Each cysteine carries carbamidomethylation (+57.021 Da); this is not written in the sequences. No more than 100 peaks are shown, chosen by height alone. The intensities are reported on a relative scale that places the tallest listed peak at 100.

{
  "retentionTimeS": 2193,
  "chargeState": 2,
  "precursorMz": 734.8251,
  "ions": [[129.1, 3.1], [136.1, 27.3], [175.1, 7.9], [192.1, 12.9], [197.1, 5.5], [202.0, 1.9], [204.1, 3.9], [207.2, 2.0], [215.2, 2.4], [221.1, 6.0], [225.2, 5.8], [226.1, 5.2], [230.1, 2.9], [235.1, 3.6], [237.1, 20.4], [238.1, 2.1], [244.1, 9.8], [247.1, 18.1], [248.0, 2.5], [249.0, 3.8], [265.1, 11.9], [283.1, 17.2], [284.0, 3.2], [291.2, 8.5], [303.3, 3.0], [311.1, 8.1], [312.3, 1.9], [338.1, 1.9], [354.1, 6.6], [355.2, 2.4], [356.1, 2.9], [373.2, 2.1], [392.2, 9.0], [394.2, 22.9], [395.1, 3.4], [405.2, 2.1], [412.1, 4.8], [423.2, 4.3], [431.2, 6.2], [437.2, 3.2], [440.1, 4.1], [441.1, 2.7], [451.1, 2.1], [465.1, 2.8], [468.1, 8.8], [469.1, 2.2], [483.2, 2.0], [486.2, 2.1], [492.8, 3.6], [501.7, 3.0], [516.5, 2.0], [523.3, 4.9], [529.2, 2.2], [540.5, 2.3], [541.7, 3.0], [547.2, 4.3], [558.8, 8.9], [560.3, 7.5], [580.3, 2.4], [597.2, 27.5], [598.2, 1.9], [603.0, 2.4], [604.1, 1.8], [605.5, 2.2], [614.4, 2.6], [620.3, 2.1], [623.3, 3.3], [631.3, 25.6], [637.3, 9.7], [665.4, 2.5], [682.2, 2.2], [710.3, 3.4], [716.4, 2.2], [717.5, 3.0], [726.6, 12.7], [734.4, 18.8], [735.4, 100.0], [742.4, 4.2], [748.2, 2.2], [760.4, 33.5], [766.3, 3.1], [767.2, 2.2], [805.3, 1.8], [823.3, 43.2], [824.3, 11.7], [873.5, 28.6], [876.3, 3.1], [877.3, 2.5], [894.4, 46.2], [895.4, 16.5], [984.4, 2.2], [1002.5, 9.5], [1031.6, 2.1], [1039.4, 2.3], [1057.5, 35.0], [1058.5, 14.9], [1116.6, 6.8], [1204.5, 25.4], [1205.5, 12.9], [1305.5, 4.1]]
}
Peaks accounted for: y2 at 204.1; y3 at 291.2; y4 at 392.2; y5 at 523.3; y6 at 637.3; y7 at 766.3; y8 at 823.3; y9 at 894.4; y10 at 1057.5; y10^2 at 529.2; y11 at 1204.5; y12 at 1305.5; b2 at 265.1; b3 at 412.1; y1-H2O at 129.1; y6-NH3 at 620.3; y7-H2O at 748.2; y8-H2O at 805.3; y9-H2O at 876.3; y10-H2O at 1039.4; b2-H2O at 247.1; b3-H2O at 394.2; a2 at 237.1; a4 at 547.2; b3-H2O isotope at 395.1; y8 isotope at 824.3; y9 isotope at 895.4; y10 isotope at 1058.5; y11 isotope at 1205.5
Candidates:
1. YTFYAGENMTSGK | very strong
Explained intensity: 40%
Backbone bonds with an ion: 11 of 12
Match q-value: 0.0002
Neutral mass: 1467.636 Da
Order not fixed by the main ion series: G12-K13

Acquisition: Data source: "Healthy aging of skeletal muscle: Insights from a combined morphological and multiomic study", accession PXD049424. The sample under study is from Homo sapiens. Recorded for this sample: material: skeletal muscle biopsy; clinical group: healthy (no neuromuscular disorder); extract: whole tissue protein lysate, tryptic digest. Protease used: trypsin. Fragment spectra were generated by HCD and measured on Orbitrap Fusion Lumos. Fragment m/z values are accurate only to about 0.5.